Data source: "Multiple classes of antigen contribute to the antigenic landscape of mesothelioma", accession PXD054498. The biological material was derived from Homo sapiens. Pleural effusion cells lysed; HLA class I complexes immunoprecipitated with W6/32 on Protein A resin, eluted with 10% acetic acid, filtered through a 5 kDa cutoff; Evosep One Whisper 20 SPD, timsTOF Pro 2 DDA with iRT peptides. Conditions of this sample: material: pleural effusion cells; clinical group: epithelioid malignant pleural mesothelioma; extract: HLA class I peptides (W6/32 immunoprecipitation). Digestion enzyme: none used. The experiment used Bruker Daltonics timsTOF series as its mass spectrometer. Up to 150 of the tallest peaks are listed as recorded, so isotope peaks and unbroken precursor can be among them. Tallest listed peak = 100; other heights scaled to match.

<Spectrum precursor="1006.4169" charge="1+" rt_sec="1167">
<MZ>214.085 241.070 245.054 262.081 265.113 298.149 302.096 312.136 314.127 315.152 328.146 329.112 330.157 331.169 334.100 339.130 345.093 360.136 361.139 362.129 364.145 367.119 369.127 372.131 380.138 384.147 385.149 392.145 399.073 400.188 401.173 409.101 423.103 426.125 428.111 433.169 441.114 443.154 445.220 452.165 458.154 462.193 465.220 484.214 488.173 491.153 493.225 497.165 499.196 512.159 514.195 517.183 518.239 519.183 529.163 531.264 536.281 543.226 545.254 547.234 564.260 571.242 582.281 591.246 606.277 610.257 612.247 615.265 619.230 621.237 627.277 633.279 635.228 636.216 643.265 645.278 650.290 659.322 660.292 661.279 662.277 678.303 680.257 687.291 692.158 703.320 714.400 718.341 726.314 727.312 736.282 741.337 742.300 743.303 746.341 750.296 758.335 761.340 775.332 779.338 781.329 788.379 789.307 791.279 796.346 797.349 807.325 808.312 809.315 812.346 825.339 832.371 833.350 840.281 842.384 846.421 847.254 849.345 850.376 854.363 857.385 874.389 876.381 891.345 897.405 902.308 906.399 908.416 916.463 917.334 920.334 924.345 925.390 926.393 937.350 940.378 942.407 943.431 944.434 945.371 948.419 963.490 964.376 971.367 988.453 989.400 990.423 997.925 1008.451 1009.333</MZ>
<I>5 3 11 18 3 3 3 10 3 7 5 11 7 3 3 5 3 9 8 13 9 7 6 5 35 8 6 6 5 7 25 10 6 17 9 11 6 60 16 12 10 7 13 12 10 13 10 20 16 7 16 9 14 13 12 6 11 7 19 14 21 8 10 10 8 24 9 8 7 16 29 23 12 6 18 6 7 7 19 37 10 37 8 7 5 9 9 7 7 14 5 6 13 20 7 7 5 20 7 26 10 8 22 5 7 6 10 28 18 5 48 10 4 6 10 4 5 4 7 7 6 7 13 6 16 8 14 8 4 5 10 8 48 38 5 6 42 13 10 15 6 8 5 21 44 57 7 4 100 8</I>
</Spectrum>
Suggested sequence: YTDLANM[Oxidation]Y, firm
PTMs: oxidation on M7 | Calculated mass: 1005.4113 Da | Explained intensity: 32% | Backbone bonds with an ion: 6 of 7 | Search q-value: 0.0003 | Species: Homo sapiens | Precursor neutral mass: 1005.410 Da
Assigned peaks: 265.113 is b2, 329.112 is y2, 330.157 is internal TDL, 380.138 is b3, 443.154 is y3, 493.225 is b4, 497.165 is y4-NH3, 514.195 is y4, 564.260 is b5, 610.257 is y5-NH3, 627.277 is y5, 660.292 is b6-H2O, 661.279 is b6-NH3, 662.277 is b6-NH3 isotope, 678.303 is b6, 742.300 is y6, 761.340 is b7-CH4SO, 779.338 is y7-CH4SO, 797.349 is a7, 807.325 is b7-H2O, 808.312 is b7-NH3, 809.315 is b7-NH3 isotope, 825.339 is b7, 942.407 is parent-CH4SO, 989.400 is parent-NH3